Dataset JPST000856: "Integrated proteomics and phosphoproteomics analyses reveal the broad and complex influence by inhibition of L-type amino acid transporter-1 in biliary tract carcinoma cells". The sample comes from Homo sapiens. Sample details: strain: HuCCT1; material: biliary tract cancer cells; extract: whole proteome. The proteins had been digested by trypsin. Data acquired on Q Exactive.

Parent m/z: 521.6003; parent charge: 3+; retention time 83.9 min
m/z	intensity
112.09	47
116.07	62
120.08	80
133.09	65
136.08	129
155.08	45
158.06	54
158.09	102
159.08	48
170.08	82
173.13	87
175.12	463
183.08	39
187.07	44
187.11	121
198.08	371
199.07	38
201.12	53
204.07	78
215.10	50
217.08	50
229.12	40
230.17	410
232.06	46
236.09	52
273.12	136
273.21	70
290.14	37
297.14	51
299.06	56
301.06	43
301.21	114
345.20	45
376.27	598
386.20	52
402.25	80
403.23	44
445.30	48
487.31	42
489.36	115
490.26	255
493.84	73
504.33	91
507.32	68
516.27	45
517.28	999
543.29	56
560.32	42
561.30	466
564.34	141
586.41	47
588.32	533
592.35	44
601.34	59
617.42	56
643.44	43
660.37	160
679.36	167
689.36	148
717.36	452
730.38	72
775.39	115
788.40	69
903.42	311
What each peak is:
  175.12 y(1) +R
  290.14 y(2) +N[+0.9840]
  403.23 y(3) +L
  490.26 y(4) +S
  561.30 y(5) +A
  660.37 y(6) +V
  775.39 y(7) +D
  301.21 b(1) +[+229.1629]-A
  402.25 b(2) +T
  517.28 b(3) +D
  588.32 b(4) +A
  717.36 b(5) +E
  788.40 b(6) +A
  903.42 b(7) +D
  158.09 y(1)-17
  273.12 y(2)-17
  386.20 y(3)-17
  543.29 y(5)-18
  273.21 a(1)
  560.32 a(4)
  689.36 a(5)
  159.08 int(AS)
  173.13 int(SL-28)
  187.07 int(DA)
  187.11 int(DV-28)
  199.07 int(TD-18)
  201.12 int(SL)
  215.10 int(DV)
  217.08 int(TD)
  229.12 int(LN[+0.9840])
  112.09 imm R-17
  230.17 tag ion
Candidates, best first:
1. [+229.1629]-ATDAEADVASLN[+0.9840]R (confidence 0.99)
Modifications: a TMT 6/10/11-plex tag on the N-terminus and deamidation on N12 | Chemical formula: C61[13C]4H108N17[15N]O26 | Monoisotopic mass: 1561.7787 Da | Explained intensity: 65% | Cleavages seen: 12 of 12 | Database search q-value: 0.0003 | Measured neutral mass: 1561.779 Da